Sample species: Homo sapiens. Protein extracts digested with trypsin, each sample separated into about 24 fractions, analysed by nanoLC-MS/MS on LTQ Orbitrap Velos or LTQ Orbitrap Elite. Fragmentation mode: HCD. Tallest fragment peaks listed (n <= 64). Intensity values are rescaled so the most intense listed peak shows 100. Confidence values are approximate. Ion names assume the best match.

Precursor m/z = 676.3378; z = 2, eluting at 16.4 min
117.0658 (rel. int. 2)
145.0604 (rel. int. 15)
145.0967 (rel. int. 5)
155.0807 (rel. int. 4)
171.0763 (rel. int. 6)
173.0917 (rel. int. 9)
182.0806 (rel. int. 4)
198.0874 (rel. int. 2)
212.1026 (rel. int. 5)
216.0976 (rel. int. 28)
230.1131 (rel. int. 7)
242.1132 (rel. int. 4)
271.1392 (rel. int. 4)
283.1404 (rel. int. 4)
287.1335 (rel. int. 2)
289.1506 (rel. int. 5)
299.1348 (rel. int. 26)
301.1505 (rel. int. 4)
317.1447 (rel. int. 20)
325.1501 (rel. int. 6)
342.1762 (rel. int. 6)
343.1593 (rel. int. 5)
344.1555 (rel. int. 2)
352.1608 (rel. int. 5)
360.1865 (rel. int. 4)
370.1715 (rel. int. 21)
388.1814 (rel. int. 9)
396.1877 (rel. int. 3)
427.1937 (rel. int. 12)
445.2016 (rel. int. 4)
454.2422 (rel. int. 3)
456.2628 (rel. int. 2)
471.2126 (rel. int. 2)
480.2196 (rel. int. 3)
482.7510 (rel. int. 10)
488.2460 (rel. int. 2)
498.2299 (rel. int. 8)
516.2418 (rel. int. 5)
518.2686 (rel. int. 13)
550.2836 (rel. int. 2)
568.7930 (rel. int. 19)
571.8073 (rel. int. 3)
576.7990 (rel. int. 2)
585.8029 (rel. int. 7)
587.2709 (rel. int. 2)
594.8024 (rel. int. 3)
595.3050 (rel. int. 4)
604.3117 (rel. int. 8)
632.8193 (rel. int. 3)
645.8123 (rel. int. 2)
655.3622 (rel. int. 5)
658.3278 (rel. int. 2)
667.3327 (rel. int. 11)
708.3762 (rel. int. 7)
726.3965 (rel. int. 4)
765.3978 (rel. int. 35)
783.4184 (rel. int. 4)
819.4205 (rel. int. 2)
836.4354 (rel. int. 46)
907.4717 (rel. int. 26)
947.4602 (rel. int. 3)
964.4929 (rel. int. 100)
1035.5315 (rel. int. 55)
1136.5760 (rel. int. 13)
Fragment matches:
ion	m/z
a2	117.0658
b2	145.0604
internal AT-CO	145.0967
internal AT-H2O	155.0807
internal AT	173.0917
y1	182.0806
b3-H2O	198.0874
internal GAT-H2O	212.1026
b3	216.0976
internal GAT	230.1131
internal AGAA	271.1392
a4	289.1506
b4-H2O	299.1348
internal GATA	301.1505
b4	317.1447
a5	360.1865
b5-H2O	370.1715
b5	388.1814
b6-H2O	427.1937
b6	445.2016
y10^2+	454.2422
y11^2+	482.7510
a7	488.2460
b7-H2O	498.2299
b7	516.2418
y12^2+	518.2686
b14^2+	550.2836
y13^2+	568.7930
b15-H2O^2+	576.7990
b15^2+	585.8029
b8	587.2709
y14-H2O^2+	595.3050
y14^2+	604.3117
y15^2+	632.8193
prec-H2O^2+	667.3327
y7	708.3762
y8	765.3978
y9	836.4354
y10	907.4717
y11-NH3	947.4602
y11	964.4929
y12	1035.5315
y13	1136.5760
Sequence: SGATAGAAGGRGKGAY (0.99)
Modified residues: none
Calculated mass: 1350.6640 Da
Error: -2.2 ppm
Explained intensity: 88%
Cleavages seen: 11 of 15
Observed mass: 1350.661 Da